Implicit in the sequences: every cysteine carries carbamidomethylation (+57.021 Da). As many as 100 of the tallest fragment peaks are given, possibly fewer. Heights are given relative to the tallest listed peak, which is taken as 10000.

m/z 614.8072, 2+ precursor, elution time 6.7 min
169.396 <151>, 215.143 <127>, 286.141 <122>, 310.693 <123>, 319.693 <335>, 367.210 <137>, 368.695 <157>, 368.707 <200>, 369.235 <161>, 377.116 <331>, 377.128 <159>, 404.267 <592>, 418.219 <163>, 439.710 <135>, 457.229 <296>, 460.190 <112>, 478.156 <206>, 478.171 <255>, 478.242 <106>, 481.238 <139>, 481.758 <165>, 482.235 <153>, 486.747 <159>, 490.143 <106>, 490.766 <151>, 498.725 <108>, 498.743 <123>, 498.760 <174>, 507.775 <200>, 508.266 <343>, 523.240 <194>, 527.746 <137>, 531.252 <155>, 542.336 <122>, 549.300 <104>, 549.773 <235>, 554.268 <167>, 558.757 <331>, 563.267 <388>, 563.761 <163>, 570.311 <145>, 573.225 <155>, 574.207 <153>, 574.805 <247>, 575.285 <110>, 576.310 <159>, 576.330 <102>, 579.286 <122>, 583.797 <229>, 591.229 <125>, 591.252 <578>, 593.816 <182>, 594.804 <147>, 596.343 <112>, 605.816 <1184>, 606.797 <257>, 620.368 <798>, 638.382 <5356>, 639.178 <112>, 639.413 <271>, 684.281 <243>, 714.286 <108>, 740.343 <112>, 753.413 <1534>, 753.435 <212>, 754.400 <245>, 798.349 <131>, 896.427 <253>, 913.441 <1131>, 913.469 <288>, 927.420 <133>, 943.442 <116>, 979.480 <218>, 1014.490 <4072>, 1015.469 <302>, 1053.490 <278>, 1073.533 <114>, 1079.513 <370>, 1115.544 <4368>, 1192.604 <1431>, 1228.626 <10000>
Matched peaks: 404.267 [y3 +TKR]; 638.382 [y5 +PH]; 319.693 [y5²⁺]; 753.413 [y6 +D]; 913.441 [y7 +C]; 457.229 [y7²⁺]; 1014.490 [y8 +T]; 1115.544 [y9 +T]; 215.143 [b2 +LT]; 591.252 [b5 +TCD]; 620.368 [y5-H2O]; 310.693 [y5-H2O²⁺]; 368.695 [y6-NH3²⁺]; 896.427 [y7-NH3]; 498.743 [y8-H2O²⁺]; 605.816 [parent-H2O²⁺]; 1228.626 [parent]; 377.116 [TCD internal]
Candidate peptides:
* LTTCDPHTKR (confidence 99%)
Calculated monoisotopic mass: 1227.6030 Da
Backbone bonds with an ion: 6 of 9

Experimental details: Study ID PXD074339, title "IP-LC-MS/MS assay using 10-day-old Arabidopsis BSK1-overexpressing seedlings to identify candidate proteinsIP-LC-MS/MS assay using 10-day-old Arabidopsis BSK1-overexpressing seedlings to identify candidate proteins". The analysed material came from Arabidopsis thaliana. Conditions of this sample: material: seedlings; time: 10 days; extract: anti-GFP immunoprecipitation. Enzyme used for proteolysis: trypsin. Recorded with CID fragmentation (instrument: timsTOF Pro).